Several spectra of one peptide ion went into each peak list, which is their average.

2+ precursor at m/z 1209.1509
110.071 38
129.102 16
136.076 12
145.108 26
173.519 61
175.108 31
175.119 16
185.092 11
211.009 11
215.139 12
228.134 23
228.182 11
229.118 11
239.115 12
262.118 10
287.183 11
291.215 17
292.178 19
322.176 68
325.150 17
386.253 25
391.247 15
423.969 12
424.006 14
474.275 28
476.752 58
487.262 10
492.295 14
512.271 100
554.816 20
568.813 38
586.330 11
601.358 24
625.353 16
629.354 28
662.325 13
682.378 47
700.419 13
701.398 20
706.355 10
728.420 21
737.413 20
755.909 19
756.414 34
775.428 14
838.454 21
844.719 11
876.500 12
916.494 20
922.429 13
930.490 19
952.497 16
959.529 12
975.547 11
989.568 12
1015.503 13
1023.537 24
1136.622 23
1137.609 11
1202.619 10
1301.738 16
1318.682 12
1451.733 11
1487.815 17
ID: [+144.1021]-FVTHVSDWGALATISTLEAVR
Posterior probability: 0.99
Next best: none
Formula: C107[13C]3H173N28[15N]O32
Theoretical neutral mass: 2416.2872 Da
Matched intensity: 24%
Backbone bonds with an ion: 11 of 20
Peak labels: {"y1": 175.119, "y4": 474.275, "y7": 775.428, "y9": 989.568, "y13": 1301.738, "y14": 1487.815, "b1": 292.178, "b2": 391.247, "b3": 492.295, "b4": 629.354, "b5": 728.420, "b7": 930.490, "a4": 601.358, "a5": 700.419, "immonium H": 110.071, "cleaved tag": 145.108}

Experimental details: This one is from Plasmodium falciparum. Acquired with HCD fragmentation.